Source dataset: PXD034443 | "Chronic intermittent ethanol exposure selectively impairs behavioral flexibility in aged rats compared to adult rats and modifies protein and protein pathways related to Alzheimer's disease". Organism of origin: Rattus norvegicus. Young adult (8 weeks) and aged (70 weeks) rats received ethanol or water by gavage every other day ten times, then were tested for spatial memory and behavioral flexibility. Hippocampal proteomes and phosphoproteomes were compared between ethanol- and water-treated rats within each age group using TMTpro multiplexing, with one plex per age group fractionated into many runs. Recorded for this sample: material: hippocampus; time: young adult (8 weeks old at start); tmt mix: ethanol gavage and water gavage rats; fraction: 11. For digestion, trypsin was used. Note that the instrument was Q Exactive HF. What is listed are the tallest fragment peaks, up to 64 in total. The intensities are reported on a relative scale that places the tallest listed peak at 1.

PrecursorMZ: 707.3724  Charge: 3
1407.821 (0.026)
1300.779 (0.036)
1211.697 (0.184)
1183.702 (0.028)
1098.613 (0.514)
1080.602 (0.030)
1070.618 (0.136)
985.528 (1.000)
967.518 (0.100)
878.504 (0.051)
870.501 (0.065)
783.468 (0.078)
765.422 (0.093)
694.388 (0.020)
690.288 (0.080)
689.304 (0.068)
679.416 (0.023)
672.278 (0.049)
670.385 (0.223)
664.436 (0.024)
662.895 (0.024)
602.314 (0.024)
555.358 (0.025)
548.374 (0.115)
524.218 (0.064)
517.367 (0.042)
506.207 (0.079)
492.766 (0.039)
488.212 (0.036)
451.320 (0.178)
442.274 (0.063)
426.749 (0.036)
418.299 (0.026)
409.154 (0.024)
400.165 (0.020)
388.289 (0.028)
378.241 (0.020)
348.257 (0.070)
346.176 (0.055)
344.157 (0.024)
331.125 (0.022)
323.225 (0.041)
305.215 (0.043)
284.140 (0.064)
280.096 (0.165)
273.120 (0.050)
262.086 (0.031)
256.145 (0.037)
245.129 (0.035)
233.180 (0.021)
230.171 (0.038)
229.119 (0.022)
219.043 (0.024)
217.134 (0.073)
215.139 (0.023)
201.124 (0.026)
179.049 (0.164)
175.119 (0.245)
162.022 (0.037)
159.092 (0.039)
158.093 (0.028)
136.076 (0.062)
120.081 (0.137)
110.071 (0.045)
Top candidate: (tmtpro)-HLDLSDLILTGNPFTC(cam) (prob. 99%)
Modifications: a TMTpro tag on the N-terminus and carbamidomethylation on C16
Elemental formula: C88[13C]7H151N21[15N]2O29S
Explained intensity: 67%
Bond coverage: 12 of 15
Cleavage: one end was not made by the enzyme
Order taken from the database: T10-N12, P13-F14
Marked peaks: b6 at 985.53, b7 at 1098.61, b3 at 670.39, b8 at 1211.70, y2 at 280.10, y1 at 179.05, imm. F at 120.08, a7 at 1070.62, b6-H2O at 967.52, y4-H2O at 506.21, b4 at 783.47, internal-PF-CO at 217.13, b5 at 870.50, y4 at 524.22, b1 at 442.27, internal-PFT at 346.18, internal-TGN at 273.12, imm. H at 110.07, intact tag at 305.22, b5-H2O^2 at 426.75, internal-PF at 245.13, y2-H2O at 262.09, b7-H2O at 1080.60, a8 at 1183.70, internal-LS at 201.12, b10-H2O at 1407.82, b2 at 555.36, b9^2 at 662.90, y3-H2O at 409.15, internal-LT at 215.14, internal-LD at 229.12